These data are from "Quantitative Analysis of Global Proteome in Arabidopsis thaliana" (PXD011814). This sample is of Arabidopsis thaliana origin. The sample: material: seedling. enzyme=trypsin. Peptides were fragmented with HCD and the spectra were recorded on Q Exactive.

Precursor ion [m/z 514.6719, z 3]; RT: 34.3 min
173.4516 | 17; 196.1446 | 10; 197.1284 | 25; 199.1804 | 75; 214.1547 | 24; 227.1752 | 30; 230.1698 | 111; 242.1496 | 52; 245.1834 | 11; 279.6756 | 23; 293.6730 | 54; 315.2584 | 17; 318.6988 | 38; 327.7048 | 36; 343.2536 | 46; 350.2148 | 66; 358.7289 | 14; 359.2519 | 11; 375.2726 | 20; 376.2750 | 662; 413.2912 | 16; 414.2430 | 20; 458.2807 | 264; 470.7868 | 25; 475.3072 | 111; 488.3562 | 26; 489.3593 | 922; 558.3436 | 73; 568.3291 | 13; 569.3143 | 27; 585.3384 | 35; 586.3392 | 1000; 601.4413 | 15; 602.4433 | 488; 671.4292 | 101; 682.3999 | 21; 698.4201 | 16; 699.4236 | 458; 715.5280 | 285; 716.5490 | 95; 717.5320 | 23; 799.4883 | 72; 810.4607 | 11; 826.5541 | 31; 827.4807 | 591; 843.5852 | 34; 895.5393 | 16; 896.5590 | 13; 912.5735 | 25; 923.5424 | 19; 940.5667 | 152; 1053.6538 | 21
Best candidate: (+229.16)-LDQLQLLIK(+229.16) [0.99]
Mods: a TMT 6/10/11-plex tag on the N-terminus and a TMT 6/10/11-plex tag on K9
Precursor error: -1.3 ppm
Share of listed intensity explained: 89%
Backbone bonds with an ion: 8 of 8
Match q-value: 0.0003
Source protein: 2,3-bisphosphoglycerate-independent phosphoglycerate mutase 1 (PGM1, O04499)
Interpreted peaks:
y1	376.2750
y2	489.3593
y2 2+	245.1834
y3	602.4433
y4	715.5280
y5	843.5852
b1	343.2536
b2	458.2807
b3	586.3392
b4	699.4236
b5	827.4807
b6	940.5667
b7	1053.6538
y1-NH3	359.2519
y5-NH3	826.5541
b3-H2O	568.3291
b3-NH3	569.3143
b4-NH3	682.3999
b5-NH3	810.4607
b6-NH3	923.5424
a1	315.2584
a3	558.3436
a4	671.4292
a5	799.4883
a6	912.5735
int(LL-CO)	199.1804
int(QL-CO)	214.1547
int(LL)	227.1752
int(QL)	242.1496
whole tag	230.1698